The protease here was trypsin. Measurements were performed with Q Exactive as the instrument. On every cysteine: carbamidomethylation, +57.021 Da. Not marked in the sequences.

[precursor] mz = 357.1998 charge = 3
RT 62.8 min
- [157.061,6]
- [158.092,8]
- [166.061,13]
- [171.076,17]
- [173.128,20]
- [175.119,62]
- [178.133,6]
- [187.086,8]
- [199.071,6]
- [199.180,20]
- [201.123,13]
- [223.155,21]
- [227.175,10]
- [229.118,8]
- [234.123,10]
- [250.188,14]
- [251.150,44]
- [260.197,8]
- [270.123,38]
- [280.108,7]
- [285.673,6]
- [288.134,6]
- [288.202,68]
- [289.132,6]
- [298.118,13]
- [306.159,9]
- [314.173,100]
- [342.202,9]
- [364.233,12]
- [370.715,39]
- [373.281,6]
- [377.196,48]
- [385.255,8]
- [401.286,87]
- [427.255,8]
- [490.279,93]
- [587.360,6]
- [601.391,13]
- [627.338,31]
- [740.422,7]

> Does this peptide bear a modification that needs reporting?
No, there is none to report.

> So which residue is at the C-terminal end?
Residue: arginine (R).

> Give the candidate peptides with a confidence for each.
ESLLHLAMR, probability 0.99

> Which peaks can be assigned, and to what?
158.092 = y1-NH3 | 173.128 = int SL-CO | 175.119 = y1 | 199.071 = b2-H2O | 199.180 = int LL-CO | 201.123 = int SL | 223.155 = int LH-CO | 227.175 = int LL | 251.150 = int LH | 289.132 = y2-NH3 | 306.159 = y2 | 314.173 = y5²⁺ | 364.233 = int LLH | 370.715 = y6²⁺ | 377.196 = y3 | 427.255 = y7²⁺ | 490.279 = y4 | 627.338 = y5 | 740.422 = y6

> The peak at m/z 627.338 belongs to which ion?
The peak at m/z 627.338 is the ion y5, which here means the last 5 residues (HLAMR), charge 1+.